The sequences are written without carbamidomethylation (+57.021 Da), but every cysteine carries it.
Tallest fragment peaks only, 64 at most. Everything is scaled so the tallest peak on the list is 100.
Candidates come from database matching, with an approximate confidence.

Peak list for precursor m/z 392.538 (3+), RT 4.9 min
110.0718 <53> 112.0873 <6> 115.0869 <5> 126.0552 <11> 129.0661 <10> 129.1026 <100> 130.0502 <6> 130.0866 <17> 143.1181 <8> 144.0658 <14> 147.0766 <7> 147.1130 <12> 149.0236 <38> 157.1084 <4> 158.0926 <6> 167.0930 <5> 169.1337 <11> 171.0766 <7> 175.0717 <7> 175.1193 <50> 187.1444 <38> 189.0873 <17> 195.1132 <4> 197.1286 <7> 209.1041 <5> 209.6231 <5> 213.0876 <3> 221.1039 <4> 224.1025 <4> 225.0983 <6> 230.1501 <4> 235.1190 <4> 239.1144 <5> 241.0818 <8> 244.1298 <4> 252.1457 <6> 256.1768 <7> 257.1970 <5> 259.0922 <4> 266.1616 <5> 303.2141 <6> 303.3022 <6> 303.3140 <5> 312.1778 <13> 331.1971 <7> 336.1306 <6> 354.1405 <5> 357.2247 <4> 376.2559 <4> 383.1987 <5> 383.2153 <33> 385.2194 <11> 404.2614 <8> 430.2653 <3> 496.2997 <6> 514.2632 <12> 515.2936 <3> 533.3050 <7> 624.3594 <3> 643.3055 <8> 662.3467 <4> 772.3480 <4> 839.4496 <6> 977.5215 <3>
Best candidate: RVEEEETKR
ID confidence: 90%
Theoretical neutral mass: 1174.5942 Da
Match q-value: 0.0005
Organism: Mus musculus
Order taken from the database: R1-V2
Interpreted peaks: 175.1193 -> y1, 303.2141 -> y2, 404.2614 -> y3, 533.3050 -> y4, 662.3467 -> y5, 256.1768 -> b2, 385.2194 -> b3, 514.2632 -> b4, 643.3055 -> b5, 772.3480 -> b6, 157.1084 -> y1-H2O, 158.0926 -> y1-NH3, 515.2936 -> y4-H2O, 357.2247 -> a3, 112.0873 -> R-NH3 immonium

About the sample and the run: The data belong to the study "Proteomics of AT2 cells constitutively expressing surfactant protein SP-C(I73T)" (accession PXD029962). The sample analysed here came from Mus musculus. Sample details: strain: C57BL/6J; material: isolated lung alveolar type 2 cells; genotype: Sftpc I73T knock-in (I73T/CreERT). The digest was prepared with trypsin. Instrument = Q Exactive HF; fragmentation = HCD.